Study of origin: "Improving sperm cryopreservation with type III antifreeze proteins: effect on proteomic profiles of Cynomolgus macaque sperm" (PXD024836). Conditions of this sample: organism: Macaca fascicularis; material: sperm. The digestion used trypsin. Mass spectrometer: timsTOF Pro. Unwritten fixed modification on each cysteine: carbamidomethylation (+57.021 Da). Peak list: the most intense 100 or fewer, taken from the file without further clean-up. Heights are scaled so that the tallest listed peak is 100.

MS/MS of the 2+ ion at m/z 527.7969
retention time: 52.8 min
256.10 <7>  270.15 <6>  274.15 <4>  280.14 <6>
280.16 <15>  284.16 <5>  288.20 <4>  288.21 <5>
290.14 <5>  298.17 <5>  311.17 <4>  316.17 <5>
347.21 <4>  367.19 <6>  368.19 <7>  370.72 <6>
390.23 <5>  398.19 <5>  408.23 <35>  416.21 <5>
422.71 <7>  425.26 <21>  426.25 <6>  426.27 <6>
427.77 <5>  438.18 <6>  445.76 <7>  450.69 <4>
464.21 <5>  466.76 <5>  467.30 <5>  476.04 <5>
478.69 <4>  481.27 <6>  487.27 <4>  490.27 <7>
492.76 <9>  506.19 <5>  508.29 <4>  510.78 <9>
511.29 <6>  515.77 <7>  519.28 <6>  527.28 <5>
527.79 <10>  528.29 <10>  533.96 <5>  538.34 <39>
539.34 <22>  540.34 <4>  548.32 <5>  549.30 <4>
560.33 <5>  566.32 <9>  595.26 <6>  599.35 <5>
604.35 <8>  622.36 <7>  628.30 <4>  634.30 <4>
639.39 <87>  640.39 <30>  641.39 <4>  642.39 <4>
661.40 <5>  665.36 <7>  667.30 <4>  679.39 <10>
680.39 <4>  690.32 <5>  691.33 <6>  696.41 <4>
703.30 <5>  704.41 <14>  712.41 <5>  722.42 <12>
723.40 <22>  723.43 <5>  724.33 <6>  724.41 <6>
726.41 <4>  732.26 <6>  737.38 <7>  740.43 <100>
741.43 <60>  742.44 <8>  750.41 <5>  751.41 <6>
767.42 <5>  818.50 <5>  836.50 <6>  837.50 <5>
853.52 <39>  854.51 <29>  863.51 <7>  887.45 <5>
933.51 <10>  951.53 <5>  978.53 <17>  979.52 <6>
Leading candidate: SNLTTLHLR - almost certain, 99%
Formula: C45H79N15O14; Calculated mass: 1053.5931 Da; Precursor error: -13.1 ppm; Matched intensity: 54%; Cleavages seen: 6 of 8; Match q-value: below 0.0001; Observed mass: 1053.579 Da; Cleavage: one end was not made by the enzyme
Peak identities: 288.20 y2 | 425.26 y3 | 538.34 y4 | 639.39 y5 | 740.43 y6 | 370.72 y6++ | 853.52 y7 | 416.21 b4 | 408.23 y3-NH3 | 622.36 y5-NH3 | 722.42 y6-H2O | 723.40 y6-NH3 | 836.50 y7-NH3 | 519.28 prec-NH3++ | 539.34 y4 iso1 | 640.39 y5 iso1 | 641.39 y5 iso2 | 723.43 y6-H2O iso1 | 724.41 y6-NH3 iso1 | 741.43 y6 iso1 | 742.44 y6 iso2 | 837.50 y7-NH3 iso1 | 854.51 y7 iso1